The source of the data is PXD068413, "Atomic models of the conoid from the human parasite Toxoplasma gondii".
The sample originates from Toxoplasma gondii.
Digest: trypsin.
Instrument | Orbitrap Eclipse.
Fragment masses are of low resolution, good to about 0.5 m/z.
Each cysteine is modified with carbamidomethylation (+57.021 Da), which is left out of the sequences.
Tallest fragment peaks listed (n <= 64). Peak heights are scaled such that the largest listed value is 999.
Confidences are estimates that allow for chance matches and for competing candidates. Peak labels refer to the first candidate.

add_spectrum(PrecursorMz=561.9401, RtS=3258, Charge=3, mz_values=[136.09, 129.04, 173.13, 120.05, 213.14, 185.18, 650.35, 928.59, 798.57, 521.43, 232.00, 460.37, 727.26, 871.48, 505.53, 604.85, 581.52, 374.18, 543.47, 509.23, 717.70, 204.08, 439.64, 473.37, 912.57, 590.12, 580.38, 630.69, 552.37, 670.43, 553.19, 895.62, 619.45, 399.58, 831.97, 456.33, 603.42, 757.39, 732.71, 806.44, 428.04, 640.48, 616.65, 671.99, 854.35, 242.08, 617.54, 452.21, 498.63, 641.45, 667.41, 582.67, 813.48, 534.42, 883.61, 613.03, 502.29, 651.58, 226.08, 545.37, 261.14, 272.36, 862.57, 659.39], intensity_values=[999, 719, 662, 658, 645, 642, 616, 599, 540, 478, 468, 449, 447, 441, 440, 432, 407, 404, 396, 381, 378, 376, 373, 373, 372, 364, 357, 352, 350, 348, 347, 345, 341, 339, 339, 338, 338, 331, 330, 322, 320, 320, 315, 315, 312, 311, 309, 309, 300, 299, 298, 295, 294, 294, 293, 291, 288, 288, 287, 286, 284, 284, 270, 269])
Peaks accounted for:
y2 261.14
y3 374.18
y4 521.43
y5 650.35
y6 813.48
y7 928.59
y11(2+) 670.43
y12(2+) 727.26
b2 232.00
b4 473.37
b6 659.39
b8 871.48
a2 204.08
immonium F 120.05
immonium Y 136.09
Top candidate: CALKDAPDYEFLNK, probability 99%
Calculated mass: 1682.7974 Da
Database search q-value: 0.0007
Protein match: Myosin H (TGME49_243250, A0A125YQD4)
Location: 296-309
Precursor neutral mass: 1682.798 Da
Order not fixed by the main ion series: C1-A2, D5-A6, N13-K14